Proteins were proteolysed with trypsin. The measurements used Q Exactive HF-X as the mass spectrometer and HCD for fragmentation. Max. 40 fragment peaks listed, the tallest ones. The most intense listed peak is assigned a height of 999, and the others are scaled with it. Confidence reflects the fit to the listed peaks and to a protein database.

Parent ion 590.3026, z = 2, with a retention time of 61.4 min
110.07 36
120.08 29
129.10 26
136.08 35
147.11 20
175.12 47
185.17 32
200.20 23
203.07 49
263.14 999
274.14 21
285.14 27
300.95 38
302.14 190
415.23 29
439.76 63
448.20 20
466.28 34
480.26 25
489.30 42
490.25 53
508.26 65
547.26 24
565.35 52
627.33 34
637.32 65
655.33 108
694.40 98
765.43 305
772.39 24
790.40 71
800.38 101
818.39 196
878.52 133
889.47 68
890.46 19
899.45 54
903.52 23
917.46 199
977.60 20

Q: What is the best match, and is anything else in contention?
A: EAGLHFYVPF - 99%

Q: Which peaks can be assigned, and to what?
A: y2 = 263.14, b8 = 917.46, b7 = 818.39, b6 = 655.33, b7-H2O = 800.38, a7 = 790.40, a8 = 889.47, b5 = 508.26, b6-H2O = 637.32, b8-H2O = 899.45, b5-H2O = 490.25, H immonium = 110.07, Y immonium = 136.08, a6 = 627.33, F immonium = 120.08, internal HF = 285.14, a5 = 480.26, internal HFY = 448.20

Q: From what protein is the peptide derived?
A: SPFH domain-containing protein (KIJ07_06450, A0ABS7V524, Leuconostoc gelidum), residues 26 to 35; it is shared, with other genes numbering 1.

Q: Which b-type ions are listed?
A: b5, b6, b7 and b8.

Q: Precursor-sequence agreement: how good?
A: m/z calculated: 590.2953. Resulting error: +12.4 ppm.

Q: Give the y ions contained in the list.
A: y2.